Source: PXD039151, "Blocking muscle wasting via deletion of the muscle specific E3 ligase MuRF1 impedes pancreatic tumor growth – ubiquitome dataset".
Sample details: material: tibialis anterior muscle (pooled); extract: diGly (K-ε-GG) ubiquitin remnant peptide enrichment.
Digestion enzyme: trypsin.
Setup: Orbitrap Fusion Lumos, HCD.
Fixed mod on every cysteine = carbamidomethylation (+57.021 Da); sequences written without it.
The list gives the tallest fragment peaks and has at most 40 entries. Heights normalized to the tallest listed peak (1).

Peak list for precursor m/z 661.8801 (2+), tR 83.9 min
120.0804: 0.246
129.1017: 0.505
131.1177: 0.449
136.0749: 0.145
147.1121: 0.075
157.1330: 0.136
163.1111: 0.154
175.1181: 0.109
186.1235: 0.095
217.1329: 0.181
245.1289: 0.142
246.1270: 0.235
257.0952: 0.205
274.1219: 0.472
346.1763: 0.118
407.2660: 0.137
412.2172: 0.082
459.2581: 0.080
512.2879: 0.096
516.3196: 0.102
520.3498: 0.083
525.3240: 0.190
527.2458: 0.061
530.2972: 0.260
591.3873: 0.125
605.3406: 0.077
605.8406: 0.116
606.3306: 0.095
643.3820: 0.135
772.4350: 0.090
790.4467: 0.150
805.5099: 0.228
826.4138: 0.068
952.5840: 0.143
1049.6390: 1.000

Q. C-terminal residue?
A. Lysine, i.e. K.

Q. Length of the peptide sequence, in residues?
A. 11 amino acid residues.

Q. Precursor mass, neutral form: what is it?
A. 1321.746 Da, where the mass equals 2 times (m/z − 1.00728).

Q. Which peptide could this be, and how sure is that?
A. ICPFTIAIFLK
Estimated probability: 99%

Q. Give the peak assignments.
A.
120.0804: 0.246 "Imm-F"
129.1017: 0.505 "y1-H2O"
131.1177: 0.449 "?"
136.0749: 0.145 "?"
147.1121: 0.075 "y1"
157.1330: 0.136 "?"
163.1111: 0.154 "?"
175.1181: 0.109 "?"
186.1235: 0.095 "?"
217.1329: 0.181 "internal-PF-CO"
245.1289: 0.142 "internal-PF"
246.1270: 0.235 "a2"
257.0952: 0.205 "?"
274.1219: 0.472 "b2"
346.1763: 0.118 "internal-PFT"
407.2660: 0.137 "y3"
412.2172: 0.082 "?"
459.2581: 0.080 "internal-PFTI"
512.2879: 0.096 "?"
516.3196: 0.102 "y9-H2O++"
520.3498: 0.083 "y4"
525.3240: 0.190 "y9++"
527.2458: 0.061 "?"
530.2972: 0.260 "internal-PFTIA"
591.3873: 0.125 "y5"
605.3406: 0.077 "y10++"
605.8406: 0.116 "?"
606.3306: 0.095 "?"
643.3820: 0.135 "internal-PFTIAI"
772.4350: 0.090 "?"
790.4467: 0.150 "?"
805.5099: 0.228 "?"
826.4138: 0.068 "?"
952.5840: 0.143 "y8"
1049.6390: 1.000 "y9"

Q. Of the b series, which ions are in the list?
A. b2.